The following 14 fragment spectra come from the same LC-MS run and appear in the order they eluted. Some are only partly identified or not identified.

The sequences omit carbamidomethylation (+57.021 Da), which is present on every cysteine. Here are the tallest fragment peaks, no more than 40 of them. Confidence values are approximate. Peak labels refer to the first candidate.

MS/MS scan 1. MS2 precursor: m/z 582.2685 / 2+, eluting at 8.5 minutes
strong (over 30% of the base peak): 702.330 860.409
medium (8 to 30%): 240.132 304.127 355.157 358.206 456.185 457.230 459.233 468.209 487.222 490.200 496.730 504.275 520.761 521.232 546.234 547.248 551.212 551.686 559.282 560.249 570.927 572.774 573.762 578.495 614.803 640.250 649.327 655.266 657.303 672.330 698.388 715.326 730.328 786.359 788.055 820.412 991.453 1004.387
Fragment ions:
- y4, 358.206
- y7, 702.330
- y9, 860.409
- y10, 991.453
- b3, 304.127
- y8-NH3, 786.359
- y10-H2O^2+, 487.222
- prec-NH3^2+, 573.762
Peptide call: ATMGTENTPGGK
Conf.: good, 90%
Modifications: none
Theoretical neutral mass: 1162.5288 Da
Explained intensity: 35%
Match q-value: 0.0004
Stretches of unproven order: A1-T2, G4-T5, E6-T8, P9-K12

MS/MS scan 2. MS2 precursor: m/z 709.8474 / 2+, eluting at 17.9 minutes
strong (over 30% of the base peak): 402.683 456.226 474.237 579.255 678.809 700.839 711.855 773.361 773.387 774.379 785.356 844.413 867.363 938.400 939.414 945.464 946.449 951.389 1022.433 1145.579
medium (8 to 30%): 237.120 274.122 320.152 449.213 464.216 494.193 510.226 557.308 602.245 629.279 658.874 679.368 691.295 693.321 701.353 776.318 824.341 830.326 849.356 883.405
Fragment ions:
- y5, 557.308
- y7, 773.387
- y8, 844.413
- y9, 945.464
- y11, 1145.579
- b2, 274.122
- b4, 474.237
- b4-H2O, 456.226
- prec-H2O^2+, 700.839
Peptide call: ICSLTASEGPQQK
Conf.: good, 90%
Modifications: only the fixed ones
Theoretical neutral mass: 1417.6871 Da
Explained intensity: 28%
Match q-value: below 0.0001
Stretches of unproven order: I1-C2, S3-L4, S7-E8, G9-K13

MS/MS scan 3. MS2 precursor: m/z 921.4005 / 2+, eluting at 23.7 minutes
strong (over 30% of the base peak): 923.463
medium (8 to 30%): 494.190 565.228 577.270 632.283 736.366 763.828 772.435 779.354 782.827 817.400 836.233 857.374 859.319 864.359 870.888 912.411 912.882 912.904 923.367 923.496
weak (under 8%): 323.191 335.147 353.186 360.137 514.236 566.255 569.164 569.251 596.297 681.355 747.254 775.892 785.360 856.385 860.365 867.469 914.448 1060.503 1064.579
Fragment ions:
- y4, 566.255
- prec-H2O^2+, 912.411
- prec-NH3^2+, 912.882
Peptide call: EKDASSCQEQLDEFR
Conf.: tentative, 60%

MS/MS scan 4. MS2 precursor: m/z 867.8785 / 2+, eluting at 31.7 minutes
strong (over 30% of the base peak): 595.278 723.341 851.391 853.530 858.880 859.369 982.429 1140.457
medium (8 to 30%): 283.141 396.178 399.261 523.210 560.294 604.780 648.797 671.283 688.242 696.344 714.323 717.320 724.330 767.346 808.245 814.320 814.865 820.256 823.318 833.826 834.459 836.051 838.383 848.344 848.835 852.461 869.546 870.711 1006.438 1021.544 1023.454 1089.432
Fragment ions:
- y4, 523.210
- b6, 595.278
- b7, 723.341
- b8, 851.391
- b9, 982.429
- prec-NH3^2+, 859.369
Peptide call: HSAGELQQMMVECSK
Conf.: good, 90%
Modifications: only the fixed ones
Theoretical neutral mass: 1733.7535 Da
Explained intensity: 25%
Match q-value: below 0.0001
Stretches of unproven order: H1-L6, M10-V11, E12-K15

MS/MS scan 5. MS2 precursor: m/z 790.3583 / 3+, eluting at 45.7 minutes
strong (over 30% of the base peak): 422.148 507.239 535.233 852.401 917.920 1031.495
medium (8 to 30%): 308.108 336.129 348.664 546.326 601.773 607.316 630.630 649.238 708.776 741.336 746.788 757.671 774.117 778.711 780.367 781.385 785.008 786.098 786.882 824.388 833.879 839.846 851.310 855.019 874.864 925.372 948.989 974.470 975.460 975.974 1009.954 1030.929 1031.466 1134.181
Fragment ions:
- y5, 546.326
- y14^2+, 780.367
- y16^2+, 852.401
- y17^2+, 917.920
- y18^2+, 974.470
- y19^2+, 1031.495
- y20^3+, 741.336
- b2, 308.108
- b3, 422.148
- b4, 535.233
- b5-NH3, 649.238
- a4, 507.239
Peptide call: FCNIMGSSNGVDQEHFSNVVK
Conf.: good, 90%
Modifications: only the fixed ones
Theoretical neutral mass: 2368.0576 Da
Explained intensity: 60%
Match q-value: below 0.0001
Stretches of unproven order: G6-S7, S8-F16, S17-K21

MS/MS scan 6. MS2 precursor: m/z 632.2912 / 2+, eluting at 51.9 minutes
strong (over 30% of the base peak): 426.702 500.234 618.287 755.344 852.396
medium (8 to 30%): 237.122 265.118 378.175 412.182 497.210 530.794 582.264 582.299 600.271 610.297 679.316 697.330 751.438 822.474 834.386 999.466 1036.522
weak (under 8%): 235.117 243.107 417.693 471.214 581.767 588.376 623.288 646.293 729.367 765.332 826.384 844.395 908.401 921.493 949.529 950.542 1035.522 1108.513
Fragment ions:
- y7, 852.396
- y7^2+, 426.702
- y8, 999.466
- y8^2+, 500.234
- y9^2+, 581.767
- b2, 265.118
- b3, 412.182
- y7-H2O, 834.386
- y7-H2O^2+, 417.693
- a2, 237.122
- prec-H2O^2+, 623.288
Peptide call: TYFVNTEM[Oxidation]SR
Conf.: fair, 70%

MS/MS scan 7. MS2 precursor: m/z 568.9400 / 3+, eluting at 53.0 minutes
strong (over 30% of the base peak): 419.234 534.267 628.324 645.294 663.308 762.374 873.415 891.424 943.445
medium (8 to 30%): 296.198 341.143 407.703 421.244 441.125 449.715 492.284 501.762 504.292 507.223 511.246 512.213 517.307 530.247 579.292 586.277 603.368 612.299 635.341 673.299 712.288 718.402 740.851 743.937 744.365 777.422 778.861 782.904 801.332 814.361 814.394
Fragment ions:
- y3, 419.234
- y4, 534.267
- y5, 663.308
- y6, 762.374
- y7, 891.424
- b5, 628.324
- b6, 814.394
- b6^2+, 407.703
- b7, 943.445
- b9^2+, 586.277
- y5-H2O, 645.294
- y6-H2O, 744.365
- y7-H2O, 873.415
- y8-H2O^2+, 530.247
Peptide call: LKEEQWEVEDLMR
Conf.: good, 90%
Modifications: none
Theoretical neutral mass: 1703.8189 Da
Explained intensity: 63%
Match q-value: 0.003
Stretches of unproven order: L1-Q5, L11-R13

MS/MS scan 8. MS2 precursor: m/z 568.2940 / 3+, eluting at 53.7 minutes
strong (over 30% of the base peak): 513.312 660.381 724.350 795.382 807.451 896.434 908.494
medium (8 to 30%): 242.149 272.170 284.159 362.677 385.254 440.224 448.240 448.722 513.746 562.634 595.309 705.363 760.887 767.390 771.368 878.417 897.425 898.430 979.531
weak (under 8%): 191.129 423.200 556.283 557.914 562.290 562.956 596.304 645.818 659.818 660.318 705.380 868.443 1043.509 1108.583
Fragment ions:
- y2, 272.170
- y3, 385.254
- y4, 513.312
- y5, 660.381
- y6, 807.451
- y7, 908.494
- y8, 979.531
- y9, 1108.583
- y12^2+, 705.363
- b4, 448.240
- b5, 595.309
- b6, 724.350
- b6^2+, 362.677
- b7, 795.382
- b8, 896.434
- b8^2+, 448.722
- b9, 1043.509
- b11^2+, 659.818
- b8-H2O, 878.417
- b9-NH3^2+, 513.746
- a7, 767.390
- a8, 868.443
- prec-H2O^3+, 562.290
- internal-QL, 242.149
- internal-FFQ, 423.200
- b11^2+ iso1, 660.318
Peptide call: RHPGFEATFFQLPR
Conf.: firm, 99%
Modifications: none
Theoretical neutral mass: 1701.8740 Da
Explained intensity: 84%
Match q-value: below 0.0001
Stretches of unproven order: R1-H2, P3-G4, P13-R14

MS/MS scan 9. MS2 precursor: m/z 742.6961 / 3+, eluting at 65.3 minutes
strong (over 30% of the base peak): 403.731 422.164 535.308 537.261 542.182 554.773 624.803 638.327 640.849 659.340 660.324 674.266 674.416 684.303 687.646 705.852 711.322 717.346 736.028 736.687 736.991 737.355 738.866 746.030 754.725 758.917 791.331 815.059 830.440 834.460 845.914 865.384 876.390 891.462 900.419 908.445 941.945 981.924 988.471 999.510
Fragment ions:
- y6, 674.416
- y7, 834.460
- y8, 891.462
- b9-H2O^2+, 537.261
Peptide call: AFQRPFEQSLMGCLTVVSR
Conf.: tentative, 60%

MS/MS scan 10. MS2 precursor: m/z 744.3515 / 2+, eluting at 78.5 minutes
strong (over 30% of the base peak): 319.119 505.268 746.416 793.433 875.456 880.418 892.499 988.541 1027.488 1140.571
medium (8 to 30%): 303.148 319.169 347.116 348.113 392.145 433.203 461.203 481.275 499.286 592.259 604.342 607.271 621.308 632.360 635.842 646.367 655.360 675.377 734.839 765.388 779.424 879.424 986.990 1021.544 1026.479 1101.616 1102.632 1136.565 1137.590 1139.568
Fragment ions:
- y5, 646.367
- y6, 793.433
- y7, 892.499
- y8, 1021.544
- y9, 1136.565
Peptide call: M[Oxidation]GFDEVFMINLR
Conf.: good, 90%
Modifications: oxidation on M1
Theoretical neutral mass: 1486.6949 Da
Explained intensity: 13%
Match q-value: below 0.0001
Stretches of unproven order: M1-F3, M8-R12

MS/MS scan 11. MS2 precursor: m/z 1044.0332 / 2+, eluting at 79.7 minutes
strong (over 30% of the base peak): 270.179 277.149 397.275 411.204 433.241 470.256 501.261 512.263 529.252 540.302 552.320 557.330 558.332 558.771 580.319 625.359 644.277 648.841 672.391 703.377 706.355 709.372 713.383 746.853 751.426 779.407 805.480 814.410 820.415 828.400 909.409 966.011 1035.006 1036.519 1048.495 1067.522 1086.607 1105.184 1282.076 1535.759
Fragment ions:
- b3, 270.179
- b4, 433.241
- b5, 580.319
- b7, 779.407
- y8-H2O, 1048.495
- a5, 552.320
- prec-H2O^2+, 1035.006
Peptide call: GVIYFQAIEEVYYDHLK
Conf.: tentative, 55%
Close rivals: HGSPKHTRSHTSTATQTPR, speculative, 10%

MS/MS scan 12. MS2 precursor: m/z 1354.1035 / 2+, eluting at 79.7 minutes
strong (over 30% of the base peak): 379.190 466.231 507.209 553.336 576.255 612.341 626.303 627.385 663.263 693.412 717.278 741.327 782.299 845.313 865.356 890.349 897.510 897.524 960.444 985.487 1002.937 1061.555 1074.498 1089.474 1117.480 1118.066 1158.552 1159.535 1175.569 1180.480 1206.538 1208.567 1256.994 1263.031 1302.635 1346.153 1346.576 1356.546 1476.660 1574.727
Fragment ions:
- y4, 466.231
- y10, 1158.552
- b10, 1180.480
Peptide call: ELADYLCEDAQQLSLEDTFSTMK
Conf.: tentative, 60%

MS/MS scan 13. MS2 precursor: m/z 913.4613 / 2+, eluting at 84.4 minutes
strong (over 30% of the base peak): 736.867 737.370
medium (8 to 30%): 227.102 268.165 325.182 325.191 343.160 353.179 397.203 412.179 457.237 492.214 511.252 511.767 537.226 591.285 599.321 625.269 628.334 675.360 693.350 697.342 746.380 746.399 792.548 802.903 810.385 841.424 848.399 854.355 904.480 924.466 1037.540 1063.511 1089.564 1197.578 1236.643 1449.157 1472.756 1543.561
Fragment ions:
- y5, 599.321
- y6, 746.399
- y9, 1089.564
- y10, 1236.643
- y11^2+, 675.360
Peptide call: FVDDLFETLFSTVHR
Conf.: good, 90%
Modifications: none
Theoretical neutral mass: 1824.9046 Da
Explained intensity: 12%
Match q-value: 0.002
Stretches of unproven order: F1-D4, E7-L9, S11-R15

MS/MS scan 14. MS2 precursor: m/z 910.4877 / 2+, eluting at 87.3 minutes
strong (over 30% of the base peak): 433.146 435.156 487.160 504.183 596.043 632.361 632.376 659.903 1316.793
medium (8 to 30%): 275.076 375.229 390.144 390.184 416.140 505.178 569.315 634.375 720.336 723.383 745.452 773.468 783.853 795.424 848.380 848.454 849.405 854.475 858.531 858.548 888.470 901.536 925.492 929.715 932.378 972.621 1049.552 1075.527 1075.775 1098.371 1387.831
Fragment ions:
- y6, 632.376
- y7, 745.452
- y8, 858.548
- y12, 1316.793
- y13, 1387.831
- y15^2+, 773.468
- b2, 275.076
- b4, 433.146
- b5, 504.183
- b10, 1075.527
- b5-NH3, 487.160
- internal-CSAA, 390.144
Peptide call: NCSAAPTFLLLSSILGR
Conf.: good, 90%
Modifications: only the fixed ones
Theoretical neutral mass: 1818.9662 Da
Explained intensity: 37%
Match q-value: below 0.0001
Stretches of unproven order: N1-C2, S3-A4, P6-L9, S12-R17

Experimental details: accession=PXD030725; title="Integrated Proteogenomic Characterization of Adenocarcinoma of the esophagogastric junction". The biological material was derived from Homo sapiens. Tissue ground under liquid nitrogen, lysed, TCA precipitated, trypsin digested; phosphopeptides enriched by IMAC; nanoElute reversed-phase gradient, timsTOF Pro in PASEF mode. Recorded for this sample: material: esophagogastric junction tissue. The proteins underwent trypsin digestion.